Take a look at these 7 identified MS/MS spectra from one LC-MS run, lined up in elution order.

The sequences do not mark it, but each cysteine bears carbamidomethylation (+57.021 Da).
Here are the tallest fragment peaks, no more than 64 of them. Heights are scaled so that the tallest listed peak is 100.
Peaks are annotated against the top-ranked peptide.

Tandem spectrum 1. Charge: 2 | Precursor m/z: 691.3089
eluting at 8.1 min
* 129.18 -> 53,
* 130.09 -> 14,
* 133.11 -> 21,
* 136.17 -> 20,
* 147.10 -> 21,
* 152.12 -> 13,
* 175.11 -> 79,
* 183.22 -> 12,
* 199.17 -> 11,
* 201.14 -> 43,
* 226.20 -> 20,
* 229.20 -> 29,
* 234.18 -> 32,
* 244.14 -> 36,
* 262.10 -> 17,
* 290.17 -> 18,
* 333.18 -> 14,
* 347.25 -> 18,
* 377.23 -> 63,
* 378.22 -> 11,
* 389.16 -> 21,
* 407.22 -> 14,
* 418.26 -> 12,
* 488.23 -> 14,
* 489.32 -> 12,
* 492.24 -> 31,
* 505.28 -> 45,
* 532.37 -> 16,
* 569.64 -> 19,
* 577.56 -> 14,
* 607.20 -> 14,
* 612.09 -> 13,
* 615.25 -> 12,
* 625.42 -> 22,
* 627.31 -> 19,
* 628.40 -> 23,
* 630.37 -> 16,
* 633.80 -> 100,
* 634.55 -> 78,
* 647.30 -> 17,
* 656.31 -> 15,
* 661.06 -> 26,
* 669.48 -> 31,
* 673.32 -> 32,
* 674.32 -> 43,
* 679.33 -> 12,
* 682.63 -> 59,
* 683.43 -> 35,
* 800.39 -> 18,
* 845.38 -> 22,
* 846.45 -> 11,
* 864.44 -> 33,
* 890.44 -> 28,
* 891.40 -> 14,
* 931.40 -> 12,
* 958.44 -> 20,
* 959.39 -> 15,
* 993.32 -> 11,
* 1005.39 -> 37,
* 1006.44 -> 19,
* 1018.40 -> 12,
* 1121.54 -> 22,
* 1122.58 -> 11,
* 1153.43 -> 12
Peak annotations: 147.10 (y1) | 234.18 (y2) | 347.25 (y3) | 418.26 (y4) | 532.37 (y5) | 679.33 (y6) | 864.44 (y8) | 993.32 (y9) | 1153.43 (y10) | 577.56 (y10^2) | 229.20 (b2) | 389.16 (b3) | 129.18 (y1-H2O) | 1018.40 (b9-NH3) | 201.14 (a2) | 682.63 (precursor-H2O^2)
Peptide call: VECEGQM(+15.99)NALSK
Assignment confidence: firm
Precursor mass error: +1.4 ppm | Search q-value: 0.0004 | Organism: Escherichia coli

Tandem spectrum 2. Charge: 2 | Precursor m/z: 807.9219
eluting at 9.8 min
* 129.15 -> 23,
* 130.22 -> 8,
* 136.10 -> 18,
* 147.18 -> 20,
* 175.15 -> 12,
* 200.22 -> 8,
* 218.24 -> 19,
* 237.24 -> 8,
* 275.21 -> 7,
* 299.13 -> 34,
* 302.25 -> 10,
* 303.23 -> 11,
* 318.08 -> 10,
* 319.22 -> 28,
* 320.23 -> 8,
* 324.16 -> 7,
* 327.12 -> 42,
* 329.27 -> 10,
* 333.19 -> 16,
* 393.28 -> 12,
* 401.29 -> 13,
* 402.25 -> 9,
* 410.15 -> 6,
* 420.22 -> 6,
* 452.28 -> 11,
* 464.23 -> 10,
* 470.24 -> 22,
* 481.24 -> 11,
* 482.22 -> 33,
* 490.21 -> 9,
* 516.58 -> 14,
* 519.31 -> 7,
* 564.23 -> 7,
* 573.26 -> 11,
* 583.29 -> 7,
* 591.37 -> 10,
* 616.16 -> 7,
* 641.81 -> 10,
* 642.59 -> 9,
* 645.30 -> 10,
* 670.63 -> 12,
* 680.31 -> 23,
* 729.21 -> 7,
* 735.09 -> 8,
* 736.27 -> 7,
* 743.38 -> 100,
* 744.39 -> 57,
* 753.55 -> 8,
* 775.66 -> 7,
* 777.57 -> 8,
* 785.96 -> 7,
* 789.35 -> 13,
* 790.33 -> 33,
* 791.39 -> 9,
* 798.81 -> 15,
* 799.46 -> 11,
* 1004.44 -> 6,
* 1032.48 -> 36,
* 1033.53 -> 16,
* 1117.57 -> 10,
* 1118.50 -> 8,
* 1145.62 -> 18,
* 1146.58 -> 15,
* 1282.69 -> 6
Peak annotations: 147.18 (y1) | 333.19 (y3) | 470.24 (y4) | 583.29 (y5) | 237.24 (b2) | 393.28 (b3) | 490.21 (b4) | 790.33 (b7) | 1032.48 (b9) | 1145.62 (b10) | 1282.69 (b11) | 641.81 (b11^2) | 735.09 (b13^2) | 129.15 (y1-H2O) | 591.37 (a5) | 452.28 (y4-H2O or b8^2) | 798.81 (precursor-H2O^2) | 791.39 (b7 13C) | 1033.53 (b9 13C) | 1146.58 (b10 13C)
Peptide call: VHRPEGNLEIHGEK
Assignment confidence: firm
Precursor mass error: +1.1 ppm | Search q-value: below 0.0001 | Organism: Escherichia coli

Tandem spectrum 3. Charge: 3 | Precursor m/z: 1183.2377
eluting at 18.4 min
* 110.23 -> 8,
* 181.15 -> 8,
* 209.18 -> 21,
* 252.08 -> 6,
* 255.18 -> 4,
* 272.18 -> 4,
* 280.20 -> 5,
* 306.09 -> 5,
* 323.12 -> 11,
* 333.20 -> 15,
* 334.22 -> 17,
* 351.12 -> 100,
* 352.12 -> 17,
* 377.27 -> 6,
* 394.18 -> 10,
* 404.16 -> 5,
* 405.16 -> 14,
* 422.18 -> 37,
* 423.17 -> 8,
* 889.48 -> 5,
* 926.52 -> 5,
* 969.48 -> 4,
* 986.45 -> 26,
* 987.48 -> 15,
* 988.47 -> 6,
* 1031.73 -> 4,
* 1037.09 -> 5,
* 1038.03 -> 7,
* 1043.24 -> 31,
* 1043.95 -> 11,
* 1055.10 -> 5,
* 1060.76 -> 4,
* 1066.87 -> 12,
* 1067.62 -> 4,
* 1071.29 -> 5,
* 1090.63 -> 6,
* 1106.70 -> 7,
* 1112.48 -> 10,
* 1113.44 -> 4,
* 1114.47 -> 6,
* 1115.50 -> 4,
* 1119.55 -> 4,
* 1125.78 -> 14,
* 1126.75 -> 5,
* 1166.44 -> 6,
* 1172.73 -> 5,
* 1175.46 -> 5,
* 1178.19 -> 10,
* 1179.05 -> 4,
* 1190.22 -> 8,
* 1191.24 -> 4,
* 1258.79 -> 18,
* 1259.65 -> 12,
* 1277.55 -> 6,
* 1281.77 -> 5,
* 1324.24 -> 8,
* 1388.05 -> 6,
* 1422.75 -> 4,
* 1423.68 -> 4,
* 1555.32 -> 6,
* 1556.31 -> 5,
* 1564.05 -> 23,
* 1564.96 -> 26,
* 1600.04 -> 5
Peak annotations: 272.18 (y2) | 889.48 (y8) | 986.45 (y9) | 1114.47 (y10) | 1277.55 (y11) | 1125.78 (y20^2) | 1190.22 (y21^2) | 1258.79 (y22^2) | 1564.05 (y28^2) | 1043.24 (y28^3) | 1066.87 (y29^3) | 1112.48 (y30^3) | 351.12 (b3) | 422.18 (b4) | 1281.77 (b23^2) | 255.18 (y2-NH3) | 969.48 (y9-NH3) | 333.20 (b3-H2O) | 334.22 (b3-NH3) | 404.16 (b4-H2O) | 405.16 (b4-NH3) | 323.12 (a3) | 394.18 (a4) | 110.23 (immonium H) | 352.12 (b3 13C) | 423.17 (b4 13C) | 987.48 (y9 13C) | 1115.50 (y10 13C)
Peptide call: VNHAPANAQEHEAARPSPQHQYQPPYASAQPR
Assignment confidence: good
Precursor mass error: +0.7 ppm | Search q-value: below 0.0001 | Organism: Escherichia coli

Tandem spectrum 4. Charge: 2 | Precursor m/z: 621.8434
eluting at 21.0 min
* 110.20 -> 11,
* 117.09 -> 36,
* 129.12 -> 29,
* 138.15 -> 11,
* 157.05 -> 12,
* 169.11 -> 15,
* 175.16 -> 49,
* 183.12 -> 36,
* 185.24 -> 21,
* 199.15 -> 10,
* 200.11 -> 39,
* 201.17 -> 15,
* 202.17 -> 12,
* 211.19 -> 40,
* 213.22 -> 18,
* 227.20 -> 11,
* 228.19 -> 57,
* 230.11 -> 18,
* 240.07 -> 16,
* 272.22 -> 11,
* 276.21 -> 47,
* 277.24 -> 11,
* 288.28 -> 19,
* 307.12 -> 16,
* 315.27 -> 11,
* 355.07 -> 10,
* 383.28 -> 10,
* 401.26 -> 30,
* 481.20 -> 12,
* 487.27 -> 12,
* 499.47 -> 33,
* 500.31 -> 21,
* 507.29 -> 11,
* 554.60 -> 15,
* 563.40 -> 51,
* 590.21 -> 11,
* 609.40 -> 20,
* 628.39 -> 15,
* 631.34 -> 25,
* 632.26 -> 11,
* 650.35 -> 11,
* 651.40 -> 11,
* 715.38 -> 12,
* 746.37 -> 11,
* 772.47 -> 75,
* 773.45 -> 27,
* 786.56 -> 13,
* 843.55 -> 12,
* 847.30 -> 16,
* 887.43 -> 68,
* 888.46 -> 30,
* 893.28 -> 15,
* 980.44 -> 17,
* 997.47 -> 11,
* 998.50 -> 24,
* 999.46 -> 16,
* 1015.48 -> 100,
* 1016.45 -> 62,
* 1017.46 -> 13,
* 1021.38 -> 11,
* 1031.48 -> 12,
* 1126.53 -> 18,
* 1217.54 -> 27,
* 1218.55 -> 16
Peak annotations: 175.16 (y1) | 288.28 (y2) | 401.26 (y3) | 628.39 (y5) | 715.38 (y6) | 772.47 (y7) | 887.43 (y8) | 1015.48 (y9) | 228.19 (b2) | 157.05 (y1-H2O) | 383.28 (y3-H2O) | 997.47 (y9-H2O) | 998.50 (y9-NH3) | 1126.53 (y10-NH3) | 211.19 (b2-NH3) | 200.11 (a2) | 773.45 (y7 13C) | 888.46 (y8 13C) | 999.46 (y9-NH3 13C) | 1016.45 (y9 13C)
Peptide call: VQQDGSQVLLR
Assignment confidence: firm
Precursor mass error: -0.4 ppm | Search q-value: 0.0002 | Organism: Escherichia coli

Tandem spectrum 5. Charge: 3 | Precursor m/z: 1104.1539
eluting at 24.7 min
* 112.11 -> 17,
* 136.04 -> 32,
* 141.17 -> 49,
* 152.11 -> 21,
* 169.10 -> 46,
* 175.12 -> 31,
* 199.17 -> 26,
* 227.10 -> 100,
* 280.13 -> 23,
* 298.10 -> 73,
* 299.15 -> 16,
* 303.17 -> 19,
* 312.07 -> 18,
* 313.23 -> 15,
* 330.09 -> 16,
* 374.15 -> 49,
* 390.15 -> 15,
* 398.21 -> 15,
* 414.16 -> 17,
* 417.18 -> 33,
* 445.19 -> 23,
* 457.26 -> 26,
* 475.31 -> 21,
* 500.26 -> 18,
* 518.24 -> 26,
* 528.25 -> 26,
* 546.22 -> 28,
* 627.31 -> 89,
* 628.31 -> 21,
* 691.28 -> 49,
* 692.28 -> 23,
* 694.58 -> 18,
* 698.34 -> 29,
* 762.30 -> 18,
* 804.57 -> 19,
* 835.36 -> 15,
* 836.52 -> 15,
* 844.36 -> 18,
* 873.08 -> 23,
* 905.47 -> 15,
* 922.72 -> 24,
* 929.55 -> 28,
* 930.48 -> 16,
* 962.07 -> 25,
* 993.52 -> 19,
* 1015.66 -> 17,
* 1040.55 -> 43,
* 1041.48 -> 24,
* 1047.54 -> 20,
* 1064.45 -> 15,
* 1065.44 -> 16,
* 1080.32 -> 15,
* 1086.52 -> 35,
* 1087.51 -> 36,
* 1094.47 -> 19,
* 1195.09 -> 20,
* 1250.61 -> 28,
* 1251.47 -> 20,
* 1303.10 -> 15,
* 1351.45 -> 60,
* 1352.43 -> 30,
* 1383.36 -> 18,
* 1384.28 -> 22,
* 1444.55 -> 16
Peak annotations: 175.12 (y1) | 303.17 (y2) | 152.11 (y2^2) | 390.15 (y3) | 691.28 (y6) | 762.30 (y7) | 836.52 (y16^2) | 1047.54 (y20^2) | 1383.36 (y26^2) | 922.72 (y26^3) | 169.10 (b2) | 298.10 (b3) | 445.19 (b4) | 546.22 (b5) | 280.13 (b3-H2O) | 528.25 (b5-H2O) | 141.17 (a2) | 417.18 (a4) | 518.24 (a5) | 136.04 (immonium Y) | 692.28 (y6 13C)
Peptide call: APEFTPSQTEEGDLHYGHGEAGTHAPGM(+15.99)SQR
Assignment confidence: good
Precursor mass error: +0.5 ppm | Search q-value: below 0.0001 | Organism: Escherichia coli

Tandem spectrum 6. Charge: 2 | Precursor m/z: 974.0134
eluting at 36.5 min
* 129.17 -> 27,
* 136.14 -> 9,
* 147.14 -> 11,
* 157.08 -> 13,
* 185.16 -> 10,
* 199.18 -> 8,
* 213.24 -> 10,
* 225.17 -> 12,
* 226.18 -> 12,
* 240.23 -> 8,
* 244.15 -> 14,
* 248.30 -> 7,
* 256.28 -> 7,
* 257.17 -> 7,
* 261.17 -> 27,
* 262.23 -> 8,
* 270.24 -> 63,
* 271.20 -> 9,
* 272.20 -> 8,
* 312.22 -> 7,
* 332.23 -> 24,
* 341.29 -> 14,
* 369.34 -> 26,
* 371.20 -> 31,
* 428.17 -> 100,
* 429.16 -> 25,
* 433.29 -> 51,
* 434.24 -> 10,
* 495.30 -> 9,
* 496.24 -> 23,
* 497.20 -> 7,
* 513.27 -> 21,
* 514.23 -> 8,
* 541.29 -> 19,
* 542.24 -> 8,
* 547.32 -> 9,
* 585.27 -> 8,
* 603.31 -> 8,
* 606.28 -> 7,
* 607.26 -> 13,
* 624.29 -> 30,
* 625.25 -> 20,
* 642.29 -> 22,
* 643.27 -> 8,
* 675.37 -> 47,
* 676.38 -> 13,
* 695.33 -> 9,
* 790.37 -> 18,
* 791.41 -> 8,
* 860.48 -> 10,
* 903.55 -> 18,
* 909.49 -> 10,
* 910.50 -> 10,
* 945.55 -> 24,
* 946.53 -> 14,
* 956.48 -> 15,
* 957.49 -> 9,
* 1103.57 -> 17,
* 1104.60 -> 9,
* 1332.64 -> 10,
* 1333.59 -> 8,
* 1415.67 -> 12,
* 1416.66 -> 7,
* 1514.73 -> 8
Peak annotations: 147.14 (y1) | 248.30 (y2) | 675.37 (y6) | 790.37 (y7) | 903.55 (y8) | 1103.57 (y10) | 1332.64 (y12) | 157.08 (b2) | 270.24 (b3) | 369.34 (b4) | 341.29 (a4) | 129.17 (a2 or y1-H2O) | 945.55 (b9 or y17^2) | 676.38 (y6 13C) | 791.41 (y7 13C) | 1104.60 (y10 13C) | 1333.59 (y12 13C)
Peptide call: GVLVVM(+15.99)NDTVLDGRDVTK
Assignment confidence: firm
Precursor mass error: -1.0 ppm | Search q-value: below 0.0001 | Organism: Escherichia coli

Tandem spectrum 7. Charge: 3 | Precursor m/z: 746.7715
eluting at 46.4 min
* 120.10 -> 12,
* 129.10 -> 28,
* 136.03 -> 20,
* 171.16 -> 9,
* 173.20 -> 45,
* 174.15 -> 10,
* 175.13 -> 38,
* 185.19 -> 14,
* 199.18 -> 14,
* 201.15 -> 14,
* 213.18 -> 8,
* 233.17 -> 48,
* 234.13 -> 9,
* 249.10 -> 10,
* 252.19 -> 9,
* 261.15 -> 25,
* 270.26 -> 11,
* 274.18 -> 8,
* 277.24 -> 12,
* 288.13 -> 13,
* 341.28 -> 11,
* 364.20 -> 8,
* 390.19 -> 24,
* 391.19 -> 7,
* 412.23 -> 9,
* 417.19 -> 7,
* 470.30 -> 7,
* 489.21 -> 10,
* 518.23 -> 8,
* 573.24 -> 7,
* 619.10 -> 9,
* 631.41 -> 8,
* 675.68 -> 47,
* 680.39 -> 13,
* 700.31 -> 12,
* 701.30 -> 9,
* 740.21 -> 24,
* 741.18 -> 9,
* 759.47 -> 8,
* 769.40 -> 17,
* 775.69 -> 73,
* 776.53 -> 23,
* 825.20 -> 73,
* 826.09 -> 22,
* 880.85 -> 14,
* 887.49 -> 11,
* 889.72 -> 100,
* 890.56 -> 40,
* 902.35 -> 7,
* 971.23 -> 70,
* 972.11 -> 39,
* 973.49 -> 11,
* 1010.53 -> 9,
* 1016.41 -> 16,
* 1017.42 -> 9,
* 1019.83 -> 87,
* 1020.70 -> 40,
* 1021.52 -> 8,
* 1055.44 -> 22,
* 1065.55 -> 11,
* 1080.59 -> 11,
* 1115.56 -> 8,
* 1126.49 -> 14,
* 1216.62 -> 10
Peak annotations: 175.13 (y1) | 1080.59 (y10) | 619.10 (y11^2) | 675.68 (y12^2) | 740.21 (y13^2) | 775.69 (y14^2) | 825.20 (y15^2) | 889.72 (y16^2) | 971.23 (y17^2) | 1019.83 (y18^2) | 680.39 (y18^3) | 201.15 (b2) | 573.24 (b5-NH3) | 173.20 (a2) | 270.26 (a3) | 136.03 (immonium Y)
Peptide call: TVPYEVAEIRPQVGGIIIKR
Assignment confidence: good
Precursor mass error: +1.4 ppm | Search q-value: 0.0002 | Organism: Escherichia coli

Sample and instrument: Organism: Escherichia coli. Clinical Escherichia coli and Klebsiella pneumoniae isolates were profiled by whole genome sequencing, broth microdilution susceptibility testing and shotgun proteomics to see which antimicrobial resistance proteins can be detected by LC-MS/MS and explain resistance to beta-lactams, aminoglycosides and fluoroquinolones. Protein abundances, including porins, were compared between resistant and susceptible isolates. Sample details: material: cell pellet; medium: Mueller-Hinton II broth; time: overnight culture. Proteins were proteolysed with trypsin. Fragmentation: HCD; instrument: Orbitrap Fusion Lumos. Fragment tolerance: 0.5 m/z.